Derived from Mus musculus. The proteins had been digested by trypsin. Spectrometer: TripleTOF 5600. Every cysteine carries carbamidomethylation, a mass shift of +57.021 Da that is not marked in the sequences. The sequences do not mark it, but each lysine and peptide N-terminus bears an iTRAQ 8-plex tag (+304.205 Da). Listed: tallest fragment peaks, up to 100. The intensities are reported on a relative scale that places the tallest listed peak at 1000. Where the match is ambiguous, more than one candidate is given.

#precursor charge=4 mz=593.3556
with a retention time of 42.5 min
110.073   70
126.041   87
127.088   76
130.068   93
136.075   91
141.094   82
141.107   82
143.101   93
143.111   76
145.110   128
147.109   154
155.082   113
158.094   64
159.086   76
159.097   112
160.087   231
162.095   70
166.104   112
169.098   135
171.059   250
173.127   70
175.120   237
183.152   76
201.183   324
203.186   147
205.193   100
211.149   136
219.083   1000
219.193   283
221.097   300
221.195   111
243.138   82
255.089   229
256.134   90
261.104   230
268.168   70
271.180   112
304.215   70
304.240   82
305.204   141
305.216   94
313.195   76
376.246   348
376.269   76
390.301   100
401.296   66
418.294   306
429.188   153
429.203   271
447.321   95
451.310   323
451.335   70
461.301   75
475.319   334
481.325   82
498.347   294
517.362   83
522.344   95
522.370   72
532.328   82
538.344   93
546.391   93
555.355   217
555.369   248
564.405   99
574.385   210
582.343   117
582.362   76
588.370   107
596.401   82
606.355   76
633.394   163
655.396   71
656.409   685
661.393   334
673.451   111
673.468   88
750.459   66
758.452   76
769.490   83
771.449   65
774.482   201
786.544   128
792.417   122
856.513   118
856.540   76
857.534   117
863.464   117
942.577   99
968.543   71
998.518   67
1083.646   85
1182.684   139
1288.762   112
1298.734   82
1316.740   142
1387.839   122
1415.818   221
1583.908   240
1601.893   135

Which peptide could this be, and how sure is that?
{"LTSADALRPSVVSITGPLIR": "very high, 99%"}

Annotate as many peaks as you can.
158.094 (y(1)-NH3), 175.120 (y(1)), 271.180 (y(2)-NH3), 376.246 (y(7)-H2O²⁺), 390.301 (a(1)), 418.294 (b(1)), 498.347 (y(4)), 538.344 (y(5)-NH3), 555.355 (y(5)), 588.370 (b(3)-H2O), 606.355 (b(9)-H2O²⁺), 656.409 (y(6)), 769.490 (y(7)), 856.513 (y(8)), 863.464 (b(6)), 968.543 (y(19)-NH3²⁺), 1298.734 (b(10)-H2O), 1316.740 (b(10)), 1415.818 (b(11)), 1583.908 (b(13)-H2O), 1601.893 (b(13))

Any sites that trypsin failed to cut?
The peptide contains none.

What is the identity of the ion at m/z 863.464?
mz=863.464; ion=b(6); description=the first 6 residues (LTSADA), charge 1+